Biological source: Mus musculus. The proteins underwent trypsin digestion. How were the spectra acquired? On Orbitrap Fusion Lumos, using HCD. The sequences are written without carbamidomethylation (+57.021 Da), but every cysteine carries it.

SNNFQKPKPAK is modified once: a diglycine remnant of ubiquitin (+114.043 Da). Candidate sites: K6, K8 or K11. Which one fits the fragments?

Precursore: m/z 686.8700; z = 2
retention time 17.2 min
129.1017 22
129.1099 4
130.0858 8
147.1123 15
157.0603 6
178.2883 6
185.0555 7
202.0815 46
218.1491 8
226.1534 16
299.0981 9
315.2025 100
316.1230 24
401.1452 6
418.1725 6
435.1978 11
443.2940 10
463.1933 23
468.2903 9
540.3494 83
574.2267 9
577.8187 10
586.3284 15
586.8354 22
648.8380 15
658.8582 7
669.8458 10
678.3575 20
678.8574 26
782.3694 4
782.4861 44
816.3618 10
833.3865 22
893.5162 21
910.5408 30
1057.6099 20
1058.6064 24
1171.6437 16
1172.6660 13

y4 at 443.2940, y5 at 540.3494 and b6 at 833.3865 will fit K6 but will not fit K8. y3 at 315.2025, y5 at 540.3494 and b6 at 833.3865 will fit K6 but will not fit K11. K6 is the site: SNNFQK(gg)PKPAK.

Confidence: almost certain, 99%
Peak assignments:
- 129.1017: y1-H2O
- 130.0858: y1-NH3
- 147.1123: y1
- 185.0555: b2-NH3
- 202.0815: b2
- 218.1491: y2
- 226.1534: int(PK)
- 299.0981: b3-NH3
- 315.2025: y3
- 316.1230: b3
- 435.1978: a4
- 443.2940: y4
- 463.1933: b4
- 468.2903: int(K(gg)PK)
- 540.3494: y5
- 574.2267: b5-NH3
- 577.8187: y9-NH3++
- 586.3284: y9++
- 678.3575: parent-NH3++
- 678.8574: parent-NH3++ isotope
- 782.4861: y6
- 816.3618: b6-NH3
- 833.3865: b6
- 893.5162: y7-NH3
- 910.5408: y7
- 1057.6099: y8
- 1058.6064: y8 isotope
- 1171.6437: y9